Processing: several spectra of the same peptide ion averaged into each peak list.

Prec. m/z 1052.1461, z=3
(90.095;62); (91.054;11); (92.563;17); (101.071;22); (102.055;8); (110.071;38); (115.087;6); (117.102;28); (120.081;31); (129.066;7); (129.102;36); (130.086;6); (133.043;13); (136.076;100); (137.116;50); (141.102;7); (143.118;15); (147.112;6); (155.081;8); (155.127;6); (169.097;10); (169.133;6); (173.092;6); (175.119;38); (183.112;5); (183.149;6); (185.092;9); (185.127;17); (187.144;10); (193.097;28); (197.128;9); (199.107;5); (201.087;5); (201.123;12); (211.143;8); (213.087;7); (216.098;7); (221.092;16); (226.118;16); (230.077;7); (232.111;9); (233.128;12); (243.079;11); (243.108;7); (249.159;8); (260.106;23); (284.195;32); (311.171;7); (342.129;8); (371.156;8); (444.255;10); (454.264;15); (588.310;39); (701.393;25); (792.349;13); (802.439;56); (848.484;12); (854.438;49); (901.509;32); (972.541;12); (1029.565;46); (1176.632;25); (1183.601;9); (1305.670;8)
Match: VC(cam)PQDRLC(cam)EGSCTLN(deam)DEFGAVTIGNIER - 0.90
PTMs: carbamidomethylation on C2, carbamidomethylation on C8 and deamidation on N15
Molecular formula: C129H208N38O48S3
Calculated monoisotopic mass: 3153.4165 Da
Explained intensity: 33%
Backbone bonds with an ion: 10 of 27
Source protein: Glutamate synthase [NADPH] small chain (gltD, P09832)
Location: 97-124
Fragment annotation: 101.071 is immonium Q; 102.055 is immonium E; 120.081 is immonium F; 133.043 is immonium C(cam); 175.119 is y1; 232.111 is a2; 260.106 is b2; 588.310 is y5; 701.393 is y6; 802.439 is y7; 901.509 is y8; 972.541 is y9; 1029.565 is y10; 1176.632 is y11; 1305.670 is y12

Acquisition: Species of origin: Escherichia coli. The experiment used HCD for fragmentation.